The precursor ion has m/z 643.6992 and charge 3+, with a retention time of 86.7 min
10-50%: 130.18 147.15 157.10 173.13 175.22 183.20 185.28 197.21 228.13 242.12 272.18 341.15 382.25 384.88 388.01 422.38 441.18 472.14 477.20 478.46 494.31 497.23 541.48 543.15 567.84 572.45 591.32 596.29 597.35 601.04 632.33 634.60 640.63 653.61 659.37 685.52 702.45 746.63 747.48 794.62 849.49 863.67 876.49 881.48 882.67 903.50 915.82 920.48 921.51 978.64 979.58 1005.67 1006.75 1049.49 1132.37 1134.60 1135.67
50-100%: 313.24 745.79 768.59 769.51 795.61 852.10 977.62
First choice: RVGALVGDLAGAEEIFALK
Certainty: 0.99
Next best: none close
PTMs: none; Formula: C87H145N23O26; Calculated monoisotopic mass: 1928.0731 Da; Precursor mass error: +1.4 ppm; Bonds covered: 11 of 18; Order not fixed by the main ion series: R1-G3, A4-L5, V6-G7, F16-L18
Fragment matches:
- 147.15: y1
- 478.46: y4
- 591.32: y5
- 849.49: y7
- 920.48: y8
- 977.62: y9
- 313.24: b3
- 157.10: b3(2+)
- 497.23: b5
- 653.61: b7
- 768.59: b8
- 384.88: b8(2+)
- 881.48: b9
- 441.18: b9(2+)
- 477.20: b10(2+)
- 130.18: y1-NH3
- 702.45: y6-H2O
- 903.50: y8-NH3
- 228.13: a2
- 596.29: b6 or b13-H2O(2+)
- 882.67: b9 M+1
- 978.64: y9 M+1

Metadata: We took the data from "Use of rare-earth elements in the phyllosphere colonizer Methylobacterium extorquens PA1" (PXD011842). Organism of origin: Methylorubrum extorquens PA1. Sample details: strain: PA1; material: bacterial cells. Proteins were subjected to digestion with trypsin. The peptide ions were fragmented by HCD; the mass spectrometer was Orbitrap Fusion. Fragment tolerance: 0.5 m/z.